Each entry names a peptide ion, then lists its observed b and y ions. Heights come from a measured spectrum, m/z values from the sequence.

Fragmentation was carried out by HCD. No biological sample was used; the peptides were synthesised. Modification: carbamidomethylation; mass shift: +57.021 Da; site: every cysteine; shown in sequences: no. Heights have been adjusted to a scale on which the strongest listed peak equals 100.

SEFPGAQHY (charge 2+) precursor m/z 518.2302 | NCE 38
(182.081 m/z, 6) <y1>
(217.082 m/z, 100) <b2>
(259.622 m/z, 1) <y4²⁺>
(319.140 m/z, 66) <y2>
(336.659 m/z, 55) <y6²⁺>
(364.150 m/z, 2) <b3>
(410.193 m/z, 3) <y7²⁺>
(447.199 m/z, 5) <y3>
(518.225 m/z, 8) <b5>
(518.236 m/z, 8) <y4>
(575.257 m/z, 38) <y5>
(672.310 m/z, 67) <y6>
(819.378 m/z, 8) <y7>

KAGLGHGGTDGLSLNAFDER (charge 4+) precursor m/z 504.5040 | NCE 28
(175.119 m/z, 10) <y1>
(200.139 m/z, 2) <b2>
(282.666 m/z, 2) <b6²⁺>
(283.632 m/z, 7) <y4²⁺>
(304.162 m/z, 68) <y2>
(319.151 m/z, 3) <y5²⁺>
(370.245 m/z, 1) <b4>
(376.172 m/z, 4) <y6²⁺>
(384.532 m/z, 6) <b13³⁺>
(390.212 m/z, 2) <b9²⁺>
(419.188 m/z, 52) <y3>
(427.266 m/z, 2) <b5>
(432.714 m/z, 1) <y7²⁺>
(447.725 m/z, 14) <b10²⁺>
(476.230 m/z, 70) <y8²⁺>
(476.236 m/z, 70) <b11²⁺>
(483.920 m/z, 7) <b16³⁺>
(532.772 m/z, 63) <y9²⁺>
(532.778 m/z, 63) <b12²⁺>
(561.283 m/z, 1) <y10²⁺>
(564.325 m/z, 7) <b6>
(566.257 m/z, 75) <y4>
(576.294 m/z, 100) <b13²⁺>
(632.836 m/z, 16) <b14²⁺>
(637.294 m/z, 61) <y5>
(689.857 m/z, 15) <b15²⁺>
(725.376 m/z, 5) <b16²⁺>
(751.337 m/z, 87) <y6>
(779.416 m/z, 1) <b9>
(823.382 m/z, 3) <y16²⁺>
(864.421 m/z, 7) <y7>
(894.443 m/z, 2) <b10>
(951.453 m/z, 14) <y8>
(951.464 m/z, 14) <b11>
(1064.537 m/z, 4) <y9>
(1064.548 m/z, 4) <b12>
(1151.580 m/z, 2) <b13>

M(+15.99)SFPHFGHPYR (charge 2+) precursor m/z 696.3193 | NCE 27
(175.119 m/z, 19) <y1>
(235.075 m/z, 28) <b2>
(382.143 m/z, 25) <b3>
(435.235 m/z, 40) <y3>
(457.225 m/z, 21) <y7²⁺>
(505.751 m/z, 82) <y8²⁺>
(572.294 m/z, 9) <y4>
(579.286 m/z, 34) <y9²⁺>
(616.255 m/z, 8) <b5>
(622.802 m/z, 6) <y10²⁺>
(629.315 m/z, 35) <y5>
(763.323 m/z, 10) <b6>
(776.384 m/z, 30) <y6>
(913.443 m/z, 13) <y7>
(957.404 m/z, 23) <b8>
(1010.495 m/z, 100) <y8>

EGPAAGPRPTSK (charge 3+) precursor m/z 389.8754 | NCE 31
(147.113 m/z, 20) <y1>
(187.071 m/z, 4) <b2>
(234.145 m/z, 8) <y2>
(343.203 m/z, 12) <y6²⁺>
(371.714 m/z, 80) <y7²⁺>
(407.233 m/z, 100) <y8²⁺>
(432.245 m/z, 5) <y4>
(442.751 m/z, 83) <y9²⁺>
(491.277 m/z, 24) <y10²⁺>
(519.788 m/z, 6) <y11²⁺>
(685.399 m/z, 11) <y6>
(742.421 m/z, 14) <y7>
(813.458 m/z, 16) <y8>
(884.495 m/z, 8) <y9>

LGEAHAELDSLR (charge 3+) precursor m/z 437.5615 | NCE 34
(171.113 m/z, 7) <b2>
(175.119 m/z, 23) <y1>
(254.629 m/z, 2) <b5²⁺>
(288.203 m/z, 4) <y2>
(375.235 m/z, 39) <y3>
(470.746 m/z, 53) <y8²⁺>
(490.262 m/z, 18) <y4>
(506.265 m/z, 17) <y9²⁺>
(570.786 m/z, 2) <y10²⁺>
(599.297 m/z, 40) <y11²⁺>
(603.346 m/z, 26) <y5>
(708.331 m/z, 2) <b7>
(732.389 m/z, 45) <y6>
(803.426 m/z, 100) <y7>
(940.485 m/z, 13) <y8>
(1011.522 m/z, 6) <y9>

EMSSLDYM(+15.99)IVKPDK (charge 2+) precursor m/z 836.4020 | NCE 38
(147.113 m/z, 19) <y1>
(261.090 m/z, 16) <b2>
(262.140 m/z, 25) <y2>
(348.122 m/z, 3) <b3>
(359.193 m/z, 100) <y3>
(487.287 m/z, 45) <y4>
(548.238 m/z, 4) <b5>
(586.356 m/z, 15) <y5>
(663.265 m/z, 3) <b6>
(699.440 m/z, 10) <y6>
(846.475 m/z, 5) <y7>
(1009.539 m/z, 4) <y8>
(1124.566 m/z, 9) <y9>
(1237.650 m/z, 3) <y10>

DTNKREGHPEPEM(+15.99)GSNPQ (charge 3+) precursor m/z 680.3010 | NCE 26
(147.076 m/z, 5) <y1>
(244.129 m/z, 66) <y2>
(358.172 m/z, 2) <y3>
(469.726 m/z, 2) <b8²⁺>
(518.252 m/z, 1) <b9²⁺>
(582.773 m/z, 5) <b10²⁺>
(631.300 m/z, 1) <b11²⁺>
(695.821 m/z, 2) <b12²⁺>
(744.363 m/z, 1) <b6>
(769.339 m/z, 3) <b13²⁺>
(797.849 m/z, 4) <b14²⁺>
(801.385 m/z, 1) <b7>
(841.365 m/z, 9) <b15²⁺>
(875.356 m/z, 1) <y8>
(898.387 m/z, 100) <b16²⁺>
(938.444 m/z, 5) <b8>
(946.913 m/z, 1) <b17²⁺>
(1101.452 m/z, 1) <y10>
(1164.539 m/z, 3) <b10>

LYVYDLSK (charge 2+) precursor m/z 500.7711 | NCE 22
(147.113 m/z, 1) <y1>
(234.145 m/z, 2) <y2>
(277.155 m/z, 51) <b2>
(347.229 m/z, 2) <y3>
(362.697 m/z, 2) <y6²⁺>
(376.223 m/z, 6) <b3>
(444.229 m/z, 3) <y7²⁺>
(462.256 m/z, 3) <y4>
(539.286 m/z, 1) <b4>
(625.319 m/z, 27) <y5>
(654.313 m/z, 1) <b5>
(724.388 m/z, 100) <y6>
(767.397 m/z, 1) <b6>
(854.429 m/z, 1) <b7>
(887.451 m/z, 17) <y7>

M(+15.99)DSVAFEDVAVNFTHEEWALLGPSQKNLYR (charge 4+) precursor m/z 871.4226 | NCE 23
(175.119 m/z, 6) <y1>
(263.070 m/z, 67) <b2>
(350.102 m/z, 27) <b3>
(449.170 m/z, 19) <b4>
(503.277 m/z, 14) <y8²⁺>
(520.207 m/z, 19) <b5>
(531.788 m/z, 11) <y9²⁺>
(588.330 m/z, 5) <y10²⁺>
(644.872 m/z, 3) <y11²⁺>
(680.391 m/z, 3) <y12²⁺>
(693.404 m/z, 3) <y5>
(730.376 m/z, 6) <y18³⁺>
(768.390 m/z, 6) <y19³⁺>
(801.413 m/z, 10) <y20³⁺>
(825.092 m/z, 7) <y21³⁺>
(858.115 m/z, 5) <y22³⁺>
(896.457 m/z, 10) <y23³⁺>
(902.473 m/z, 5) <y15²⁺>
(939.472 m/z, 31) <y24³⁺>
(971.003 m/z, 12) <y16²⁺>
(988.494 m/z, 53) <y25³⁺>
(1005.548 m/z, 16) <y8>
(1012.173 m/z, 100) <y26³⁺>
(1021.526 m/z, 10) <y17²⁺>
(1045.196 m/z, 25) <y27³⁺>
(1062.569 m/z, 18) <y9>
(1074.207 m/z, 19) <y28³⁺>
(1081.451 m/z, 3) <b10>
(1095.061 m/z, 9) <y18²⁺>
(1112.549 m/z, 12) <y29³⁺>
(1152.082 m/z, 17) <y19²⁺>
(1201.616 m/z, 17) <y20²⁺>
(1237.135 m/z, 15) <y21²⁺>
(1286.669 m/z, 3) <y22²⁺>
(1344.182 m/z, 5) <y23²⁺>
(1408.704 m/z, 3) <y24²⁺>

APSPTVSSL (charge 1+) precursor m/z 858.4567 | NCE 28
(169.097 m/z, 6) <b2>
(219.134 m/z, 3) <y2>
(256.129 m/z, 7) <b3>
(306.166 m/z, 2) <y3>
(353.182 m/z, 4) <b4>
(405.234 m/z, 3) <y4>
(454.230 m/z, 27) <b5>
(553.298 m/z, 57) <b6>
(603.335 m/z, 100) <y6>
(640.330 m/z, 22) <b7>
(690.367 m/z, 16) <y7>
(727.362 m/z, 11) <b8>
(787.420 m/z, 14) <y8>